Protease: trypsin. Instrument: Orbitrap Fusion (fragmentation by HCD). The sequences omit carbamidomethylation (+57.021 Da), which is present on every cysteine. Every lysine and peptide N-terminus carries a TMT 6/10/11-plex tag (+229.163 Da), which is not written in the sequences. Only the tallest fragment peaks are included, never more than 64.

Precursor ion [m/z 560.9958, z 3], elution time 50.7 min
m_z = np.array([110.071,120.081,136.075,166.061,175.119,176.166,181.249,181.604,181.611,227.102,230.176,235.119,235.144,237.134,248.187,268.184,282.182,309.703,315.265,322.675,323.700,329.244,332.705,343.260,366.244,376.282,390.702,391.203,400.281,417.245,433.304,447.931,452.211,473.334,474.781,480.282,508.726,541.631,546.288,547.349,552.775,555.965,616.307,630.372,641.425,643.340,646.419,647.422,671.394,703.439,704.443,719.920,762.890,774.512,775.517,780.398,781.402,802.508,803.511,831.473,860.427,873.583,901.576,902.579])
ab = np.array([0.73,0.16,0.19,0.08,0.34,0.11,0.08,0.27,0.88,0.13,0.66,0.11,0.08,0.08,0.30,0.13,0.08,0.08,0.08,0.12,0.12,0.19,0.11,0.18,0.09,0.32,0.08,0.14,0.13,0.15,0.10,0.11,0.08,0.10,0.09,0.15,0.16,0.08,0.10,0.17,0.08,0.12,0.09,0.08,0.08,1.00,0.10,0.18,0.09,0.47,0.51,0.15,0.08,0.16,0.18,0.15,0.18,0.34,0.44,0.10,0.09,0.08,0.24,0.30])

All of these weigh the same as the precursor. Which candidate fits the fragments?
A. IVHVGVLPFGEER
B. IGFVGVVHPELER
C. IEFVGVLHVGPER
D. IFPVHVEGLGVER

B, namely IGFVGVVHPELER. b and y ions that find a matching peak: 2 for A, 13 for B, 2 for C and 2 for D.

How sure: confident, 99%
Peak assignments: 110.071 (Imm-H), 120.081 (Imm-F), 175.119 (y_1), 315.265 (a_1), 343.260 (b_1), 390.702 (y_6^2), 400.281 (b_2), 417.245 (y_3), 546.288 (y_4), 547.349 (b_3), 643.340 (y_5), 646.419 (b_4), 703.439 (b_5), 774.512 (a_6), 780.398 (y_6), 802.508 (b_6), 873.583 (a_7), 901.576 (b_7)